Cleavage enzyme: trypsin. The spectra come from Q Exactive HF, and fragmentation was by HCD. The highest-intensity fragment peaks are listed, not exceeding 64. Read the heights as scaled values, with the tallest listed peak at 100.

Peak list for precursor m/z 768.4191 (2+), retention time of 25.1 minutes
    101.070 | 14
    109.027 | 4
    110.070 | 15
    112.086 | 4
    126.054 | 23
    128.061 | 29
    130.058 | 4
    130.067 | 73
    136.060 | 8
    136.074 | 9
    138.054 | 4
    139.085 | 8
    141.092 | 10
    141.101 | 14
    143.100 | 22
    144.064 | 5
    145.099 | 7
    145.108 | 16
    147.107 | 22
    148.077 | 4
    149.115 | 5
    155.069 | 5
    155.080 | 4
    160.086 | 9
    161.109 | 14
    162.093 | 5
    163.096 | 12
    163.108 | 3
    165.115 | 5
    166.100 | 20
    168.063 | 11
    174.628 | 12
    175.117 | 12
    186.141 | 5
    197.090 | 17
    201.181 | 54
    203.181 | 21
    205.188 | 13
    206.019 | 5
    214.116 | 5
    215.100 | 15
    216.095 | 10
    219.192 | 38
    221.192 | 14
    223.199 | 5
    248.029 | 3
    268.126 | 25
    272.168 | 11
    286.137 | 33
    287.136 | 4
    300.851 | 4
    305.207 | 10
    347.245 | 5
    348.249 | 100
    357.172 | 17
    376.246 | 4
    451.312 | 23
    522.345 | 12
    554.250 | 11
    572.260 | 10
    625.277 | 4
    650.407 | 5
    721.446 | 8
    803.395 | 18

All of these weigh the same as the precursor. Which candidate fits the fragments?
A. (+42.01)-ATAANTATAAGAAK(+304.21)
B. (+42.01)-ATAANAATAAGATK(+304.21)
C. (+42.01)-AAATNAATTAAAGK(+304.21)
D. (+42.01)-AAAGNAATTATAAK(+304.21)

A - (+42.01)-ATAANTATAAGAAK(+304.21). In terms of matched b and y ions, the counts are 8 for A, 4 for B, 4 for C and 2 for D.

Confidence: 99%
Peak identities: 197.090 is b2-H2O+ | 215.100 is b2+ | 268.126 is b3-H2O+ | 286.137 is b3+ | 305.207 is whole tag | 357.172 is b4+ | 451.312 is y1+ | 522.345 is y2+ | 554.250 is b6-H2O+ | 572.260 is b6+ | 650.407 is y4+ | 721.446 is y5+